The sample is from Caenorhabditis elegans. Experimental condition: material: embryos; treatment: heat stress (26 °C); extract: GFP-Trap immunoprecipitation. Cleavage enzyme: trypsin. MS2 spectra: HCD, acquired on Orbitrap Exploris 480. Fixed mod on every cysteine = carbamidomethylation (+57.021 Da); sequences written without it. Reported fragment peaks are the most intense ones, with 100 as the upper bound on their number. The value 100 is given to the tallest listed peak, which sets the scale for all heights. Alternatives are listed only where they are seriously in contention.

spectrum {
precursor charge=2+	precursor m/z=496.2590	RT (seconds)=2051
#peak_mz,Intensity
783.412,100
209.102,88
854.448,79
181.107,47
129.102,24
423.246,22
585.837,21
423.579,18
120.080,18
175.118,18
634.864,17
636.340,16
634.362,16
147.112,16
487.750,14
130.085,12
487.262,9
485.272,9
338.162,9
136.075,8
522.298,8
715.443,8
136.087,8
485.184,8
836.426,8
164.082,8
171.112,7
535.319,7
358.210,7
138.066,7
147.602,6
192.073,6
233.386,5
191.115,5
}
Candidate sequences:
1) HAFNFLSR (99%)
PTMs: none; Molecular formula: C46H66N14O11; Calculated mass: 990.5035 Da; Mass error: -0.1 ppm; Share of listed intensity explained: 59%; Cleavages seen: 5 of 7; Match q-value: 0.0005; Species: Caenorhabditis elegans; Measured neutral mass: 990.503 Da; Stretches of unproven order: F5-S7
What each peak is: y1 = 175.12; y4 = 522.30; y5 = 636.34; y6 = 783.41; y7 = 854.45; b2 = 209.10; y3-NH3 = 358.21; b3-H2O = 338.16; a2 = 181.11; imm. F = 120.08